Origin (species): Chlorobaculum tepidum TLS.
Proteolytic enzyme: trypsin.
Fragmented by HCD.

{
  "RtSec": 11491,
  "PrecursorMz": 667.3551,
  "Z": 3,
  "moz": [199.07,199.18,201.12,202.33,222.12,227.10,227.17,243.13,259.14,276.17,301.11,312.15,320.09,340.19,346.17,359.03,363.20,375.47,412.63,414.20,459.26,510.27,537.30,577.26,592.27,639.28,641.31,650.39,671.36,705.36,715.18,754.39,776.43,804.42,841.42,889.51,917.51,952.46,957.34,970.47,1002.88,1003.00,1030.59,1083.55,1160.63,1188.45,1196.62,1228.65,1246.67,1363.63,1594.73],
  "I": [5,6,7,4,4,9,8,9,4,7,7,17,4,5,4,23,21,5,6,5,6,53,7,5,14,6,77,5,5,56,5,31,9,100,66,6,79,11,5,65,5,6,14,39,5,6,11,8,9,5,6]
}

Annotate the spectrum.
199.18 -> internal IL-CO, 201.12 -> internal SL, 227.17 -> internal IL, 243.13 -> internal LE, 259.14 -> y2-NH3, 276.17 -> y2, 301.11 -> internal NDA, 312.15 -> y5-H2O++, 346.17 -> y3-NH3, 363.20 -> y3, 414.20 -> internal NDAI, 459.26 -> b8++, 510.27 -> y4, 592.27 -> b5, 641.31 -> y5, 705.36 -> b6, 754.39 -> y6, 776.43 -> a7, 804.42 -> b7, 841.42 -> y7, 889.51 -> a8, 917.51 -> b8, 952.46 -> y8-H2O, 970.47 -> y8, 1030.59 -> b9, 1083.55 -> y9, 1196.62 -> y10, 1228.65 -> b11-H2O, 1246.67 -> b11

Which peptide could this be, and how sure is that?
KYNDAIVILESLMFSTR, probability 0.99

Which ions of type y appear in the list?
y2, y3, y4, y5, y6, y7, y8, y9 and y10.

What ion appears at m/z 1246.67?
The annotation at m/z 1246.67 is b11, which stands for the first 11 residues (KYNDAIVILES), charge 1+.